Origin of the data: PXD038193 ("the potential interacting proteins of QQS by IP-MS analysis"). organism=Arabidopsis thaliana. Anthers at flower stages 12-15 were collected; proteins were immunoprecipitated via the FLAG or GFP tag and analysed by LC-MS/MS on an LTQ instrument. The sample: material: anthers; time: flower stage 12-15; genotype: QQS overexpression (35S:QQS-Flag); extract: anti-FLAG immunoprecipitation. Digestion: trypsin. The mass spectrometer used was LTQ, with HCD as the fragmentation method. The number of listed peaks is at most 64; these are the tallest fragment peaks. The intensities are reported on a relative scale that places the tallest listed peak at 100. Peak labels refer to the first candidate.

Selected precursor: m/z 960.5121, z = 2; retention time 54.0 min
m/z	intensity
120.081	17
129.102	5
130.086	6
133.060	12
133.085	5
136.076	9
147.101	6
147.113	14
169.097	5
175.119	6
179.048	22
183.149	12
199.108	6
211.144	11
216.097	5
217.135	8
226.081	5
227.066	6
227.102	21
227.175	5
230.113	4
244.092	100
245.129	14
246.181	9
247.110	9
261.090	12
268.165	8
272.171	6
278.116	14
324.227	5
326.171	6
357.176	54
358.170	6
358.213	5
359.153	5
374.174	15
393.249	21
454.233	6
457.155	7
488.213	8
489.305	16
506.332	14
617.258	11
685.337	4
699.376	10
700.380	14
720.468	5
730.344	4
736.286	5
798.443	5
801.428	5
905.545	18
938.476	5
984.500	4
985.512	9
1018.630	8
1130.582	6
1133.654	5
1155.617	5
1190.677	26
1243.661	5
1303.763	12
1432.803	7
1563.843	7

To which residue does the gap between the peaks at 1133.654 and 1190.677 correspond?
They sit 57.023 apart, and that matches glycine (G) (residue mass 57.021).

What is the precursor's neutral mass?
It is 1919.010 Da, since (m/z − 1.00728) × 2 gives that value.

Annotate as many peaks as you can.
147.113  y1
246.181  y2
393.249  y3
506.332  y4
720.468  y6
905.545  y8
1018.630  y9
1133.654  y10
1190.677  y11
1303.763  y12
1432.803  y13
1563.843  y14
244.092  b2
357.176  b3
488.213  b4
617.258  b5
730.344  b6
129.102  y1-H2O
130.086  y1-NH3
489.305  y4-NH3
226.081  b2-H2O
227.066  b2-NH3
216.097  a2
217.135  IM-CO internal
227.175  II internal
230.113  QT internal
245.129  IM internal
261.090  ME internal
374.174  IME internal
120.081  F immonium

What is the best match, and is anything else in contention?
#1 DQIMELGDIGQTIIFVK (confidence 0.99)

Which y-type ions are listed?
y1, y2, y3, y4, y6, y8, y9, y10, y11, y12, y13 and y14.